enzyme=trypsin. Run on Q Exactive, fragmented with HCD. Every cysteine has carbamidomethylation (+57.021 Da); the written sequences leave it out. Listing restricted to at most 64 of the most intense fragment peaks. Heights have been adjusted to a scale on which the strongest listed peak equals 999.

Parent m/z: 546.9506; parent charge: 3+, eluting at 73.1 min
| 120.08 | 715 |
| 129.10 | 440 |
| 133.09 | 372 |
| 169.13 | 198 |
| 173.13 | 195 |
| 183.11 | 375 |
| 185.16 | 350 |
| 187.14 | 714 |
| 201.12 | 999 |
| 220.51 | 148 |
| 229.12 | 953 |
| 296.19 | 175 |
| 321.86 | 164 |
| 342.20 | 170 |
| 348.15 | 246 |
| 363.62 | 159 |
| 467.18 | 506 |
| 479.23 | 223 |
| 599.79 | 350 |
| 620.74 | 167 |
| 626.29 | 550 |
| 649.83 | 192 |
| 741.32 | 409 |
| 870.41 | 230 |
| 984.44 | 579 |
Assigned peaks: 201.12 -> a2, 229.12 -> b2, 120.08 -> immonium F, 984.44 -> y8, 626.29 -> y5, 129.10 -> y1-18, 741.32 -> y6, 599.79 -> y10(2+), 348.15 -> y2-17, 342.20 -> b3
Candidates:
  LDLVTIDKDFGGW[Dioxidation]K [probable, 90%]
PTMs: dioxidation on W13
Chemical formula: C75H115N17O24
Monoisotopic mass: 1637.8301 Da
Matched intensity: 56%
Backbone bonds with an ion: 6 of 13
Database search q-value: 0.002
Observed mass: 1637.830 Da